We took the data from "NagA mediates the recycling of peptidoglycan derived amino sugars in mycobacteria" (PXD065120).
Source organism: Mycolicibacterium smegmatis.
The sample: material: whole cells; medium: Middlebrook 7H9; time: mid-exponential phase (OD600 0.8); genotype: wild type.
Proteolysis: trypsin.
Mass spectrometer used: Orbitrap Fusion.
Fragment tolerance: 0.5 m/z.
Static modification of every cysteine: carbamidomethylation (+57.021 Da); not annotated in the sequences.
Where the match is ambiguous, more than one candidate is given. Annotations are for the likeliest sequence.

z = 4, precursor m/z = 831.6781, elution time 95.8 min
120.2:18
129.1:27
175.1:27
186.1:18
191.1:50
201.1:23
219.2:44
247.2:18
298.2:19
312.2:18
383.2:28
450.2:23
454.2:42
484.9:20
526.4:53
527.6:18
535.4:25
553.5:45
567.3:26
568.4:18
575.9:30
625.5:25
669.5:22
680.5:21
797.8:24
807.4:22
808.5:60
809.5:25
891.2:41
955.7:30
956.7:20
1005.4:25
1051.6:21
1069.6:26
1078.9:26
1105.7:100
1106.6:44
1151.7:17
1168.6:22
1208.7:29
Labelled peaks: 120.2 (Imm-F); 175.1 (y1); 191.1 (a2); 201.1 (b2-18); 219.2 (b2); 312.2 (y2); 383.2 (y3); 454.2 (y4); 484.9 (b10^2); 535.4 (b11^2); 553.5 (y11^2); 567.3 (y5); 625.5 (y13^2); 680.5 (y6); 797.8 (y16^2); 808.5 (y8); 809.5 (y8 M+1); 891.2 (y18^2); 955.7 (y19^2); 1005.4 (y20^2); 1051.6 (b11-18); 1069.6 (b11 or y21-18^2); 1078.9 (y21^2 or y32-18^3); 1105.7 (y11); 1106.6 (y11 M+1); 1151.7 (b12-17); 1168.6 (b12)
Suggested sequence: AFDGKPPVGVTVFVEGEEESGSPSLGALLAAHR
Estimated confidence: very high
Modifications: none | Elemental formula: C148H231N39O48 | Share of listed intensity explained: 73% | Backbone bonds with an ion: 17 of 32 | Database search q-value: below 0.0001 | Measured neutral mass: 3322.683 Da